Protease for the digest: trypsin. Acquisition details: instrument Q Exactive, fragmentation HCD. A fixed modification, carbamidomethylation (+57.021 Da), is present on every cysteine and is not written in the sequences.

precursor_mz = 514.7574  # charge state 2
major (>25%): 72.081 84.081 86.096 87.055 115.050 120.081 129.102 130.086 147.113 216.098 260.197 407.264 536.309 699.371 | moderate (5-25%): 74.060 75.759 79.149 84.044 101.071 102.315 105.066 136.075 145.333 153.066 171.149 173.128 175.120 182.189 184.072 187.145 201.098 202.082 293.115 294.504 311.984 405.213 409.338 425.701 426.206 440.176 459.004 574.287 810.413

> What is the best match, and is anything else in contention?
GGSQYEFIK (high)

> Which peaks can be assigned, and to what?
y1+ 147.113; y2+ 260.197; y3+ 407.264; y4+ 536.309; y5+ 699.371; b2+ 115.050; b3+ 202.082; y1-H2O+ 129.102; y1-NH3+ 130.086; y6-H2O++ 405.213; b3-H2O+ 184.072; a2+ 87.055; SQ internal 216.098; YE internal 293.115; Imm-E-H2O 84.044; Imm-K-NH3 84.081; Imm-L/I 86.096; Imm-Q 101.071; Imm-F 120.081; Imm-Y 136.075

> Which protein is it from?
Probable inactive purple acid phosphatase 2 (PAP2, Q9LMG7, Arabidopsis thaliana), residues 417 to 425; it is shared, with other genes numbering 2.

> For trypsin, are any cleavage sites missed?
Count: 0.

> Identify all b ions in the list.
b2 and b3.

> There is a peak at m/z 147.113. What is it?
The ion observed at m/z 147.113 is y1+. It represents the last residue (K), charge 1+.